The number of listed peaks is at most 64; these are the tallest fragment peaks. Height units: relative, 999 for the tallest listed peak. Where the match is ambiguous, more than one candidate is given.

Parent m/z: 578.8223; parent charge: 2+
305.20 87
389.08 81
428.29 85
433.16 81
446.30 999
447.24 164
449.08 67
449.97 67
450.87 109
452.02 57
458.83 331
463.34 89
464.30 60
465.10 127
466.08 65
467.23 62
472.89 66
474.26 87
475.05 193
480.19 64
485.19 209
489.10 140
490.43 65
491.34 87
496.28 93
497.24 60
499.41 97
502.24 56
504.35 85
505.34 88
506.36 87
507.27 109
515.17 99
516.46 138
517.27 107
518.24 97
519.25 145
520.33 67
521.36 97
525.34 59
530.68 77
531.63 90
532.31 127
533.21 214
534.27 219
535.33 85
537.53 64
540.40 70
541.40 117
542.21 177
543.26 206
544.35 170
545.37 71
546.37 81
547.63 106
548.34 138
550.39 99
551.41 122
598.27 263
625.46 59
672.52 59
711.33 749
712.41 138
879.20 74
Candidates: {"[-17.0265]-QEPFLLGTLR": 0.95}
Modifications: cyclisation to pyroglutamate on the N-terminus
Error: +1.1 ppm
Matched intensity: 36%
Bond coverage: 5 of 9
Measured neutral mass: 1155.630 Da
Residues whose order the peaks leave open: Q1-E2, P3-F4, T8-R10
What each peak is: 389.08 is y3+ | 428.29 is y4-H2O+ | 446.30 is y4+ | 447.24 is y4+ M+1 | 458.83 is y8++ | 485.19 is b4+ | 598.27 is b5+ | 672.52 is y6+ | 711.33 is b6+ | 712.41 is b6+ M+1

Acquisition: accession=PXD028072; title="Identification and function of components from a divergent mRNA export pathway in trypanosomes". Sampled organism(s): Trypanosoma cruzi Dm28c. Experimental condition: strain: Dm28c; treatment: pull-down bait TcSub2. The protease here was trypsin. The experiment used LTQ Orbitrap XL ETD as its mass spectrometer. Fragment masses are of low resolution, good to about 0.5 m/z.